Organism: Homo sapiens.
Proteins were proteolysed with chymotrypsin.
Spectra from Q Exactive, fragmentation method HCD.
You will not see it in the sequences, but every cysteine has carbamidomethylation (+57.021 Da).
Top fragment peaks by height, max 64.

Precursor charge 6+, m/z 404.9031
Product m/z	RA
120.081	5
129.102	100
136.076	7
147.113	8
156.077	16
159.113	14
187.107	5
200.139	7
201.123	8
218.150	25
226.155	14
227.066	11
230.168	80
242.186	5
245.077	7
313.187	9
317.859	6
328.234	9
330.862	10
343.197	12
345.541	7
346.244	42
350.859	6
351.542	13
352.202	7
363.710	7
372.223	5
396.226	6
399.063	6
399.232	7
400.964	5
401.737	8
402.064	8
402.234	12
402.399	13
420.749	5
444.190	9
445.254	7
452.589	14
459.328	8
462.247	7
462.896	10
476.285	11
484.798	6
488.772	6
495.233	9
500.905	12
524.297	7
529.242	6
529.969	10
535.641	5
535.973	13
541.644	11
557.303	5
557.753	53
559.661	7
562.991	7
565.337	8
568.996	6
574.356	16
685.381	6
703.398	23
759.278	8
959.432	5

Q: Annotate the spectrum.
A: y1 at 147.11; y2 at 218.15; y3 at 346.24; y4 at 459.33; y4^2 at 230.17; y5 at 574.36; y6 at 703.40; y6^2 at 352.20; y7^2 at 401.74; y8^2 at 445.25; y9^2 at 488.77; y13^3 at 452.59; b2^2 at 129.10; b6^2 at 372.22; b7^2 at 420.75; b8^2 at 484.80; b15^3 at 541.64; y2-18 at 200.14; y2-17 at 201.12; y3-18 at 328.23; y6-18 at 685.38; y6-18^2 at 343.20; b5-17^2 at 313.19; b6-17^2 at 363.71; b8-17^2 at 476.29; precursor-17^6 at 402.06; int(SV-28) at 159.11; int(SV) at 187.11; int(PK) at 226.16; int(ED-18) at 227.07; int(IK) at 242.19; int(ED) at 245.08; precursor-17^6+i at 402.23; precursor-17^6+2i at 402.40

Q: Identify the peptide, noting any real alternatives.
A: KKQEKTPKTPKGPSSVEDIKAK, 99%

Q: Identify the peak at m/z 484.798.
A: The ion at m/z 484.798 is b8^2, corresponding to the first 8 residues (KKQEKTPK), charge 2+.

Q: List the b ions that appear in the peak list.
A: b2, b6, b7, b8 and b15.

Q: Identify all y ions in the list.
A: y1, y2, y3, y4, y5, y6, y7, y8, y9 and y13.

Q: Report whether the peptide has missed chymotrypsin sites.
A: No site was missed.